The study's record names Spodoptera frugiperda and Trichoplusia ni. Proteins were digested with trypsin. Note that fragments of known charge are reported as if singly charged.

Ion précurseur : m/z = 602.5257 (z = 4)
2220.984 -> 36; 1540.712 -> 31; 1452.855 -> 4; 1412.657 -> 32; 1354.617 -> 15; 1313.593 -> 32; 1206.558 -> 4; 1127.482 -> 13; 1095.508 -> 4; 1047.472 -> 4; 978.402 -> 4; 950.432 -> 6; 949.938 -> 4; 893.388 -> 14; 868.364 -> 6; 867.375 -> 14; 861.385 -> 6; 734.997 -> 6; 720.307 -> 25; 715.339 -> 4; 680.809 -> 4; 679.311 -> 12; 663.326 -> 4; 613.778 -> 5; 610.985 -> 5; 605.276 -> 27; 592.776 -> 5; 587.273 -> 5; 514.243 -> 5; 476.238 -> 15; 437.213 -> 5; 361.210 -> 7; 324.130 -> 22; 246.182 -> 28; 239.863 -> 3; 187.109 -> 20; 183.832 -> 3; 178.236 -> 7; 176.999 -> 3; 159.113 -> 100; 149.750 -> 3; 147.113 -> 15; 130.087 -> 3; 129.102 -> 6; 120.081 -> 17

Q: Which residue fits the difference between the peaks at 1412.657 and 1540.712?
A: gap=128.055; residue=glutamine (Q); residue mass=128.059

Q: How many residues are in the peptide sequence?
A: Peptide length = 21 residues.

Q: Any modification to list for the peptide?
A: Yes. On the peptide: deamidation on N18.

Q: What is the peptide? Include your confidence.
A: SVADHLGTEHHEVQFDEN(deam)DVK
How sure: confident, 99%

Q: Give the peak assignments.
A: 147.113 = y(1)+, 246.182 = y(2)+, 361.210 = y(3)+, 476.238 = y(4)+, 605.276 = y(5)+, 720.307 = y(6)+, 867.375 = y(7)+, 680.809 = y(11)++, 2220.984 = y(19)+, 187.109 = b(2)+, 1047.472 = b(10)+, 592.776 = b(11)++, 1313.593 = b(12)+, 1412.657 = b(13)+, 1540.712 = b(14)+, 514.243 = b(14)+++, 129.102 = y(1)-H2O+, 130.087 = y(1)-NH3+, 587.273 = y(5)-H2O+, 978.402 = y(8)-NH3+, 893.388 = b(16)-NH3++, 159.113 = a(2)+, 324.130 = int(ADH), 437.213 = int(ADHL), 120.081 = immonium F

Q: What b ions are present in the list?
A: b2, b10, b11, b12, b13 and b14.

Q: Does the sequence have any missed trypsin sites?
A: No site was missed.

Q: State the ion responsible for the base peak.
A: The signal at m/z 159.113 corresponds to a(2)+, namely the first 2 residues (SV), charge 1+, minus CO.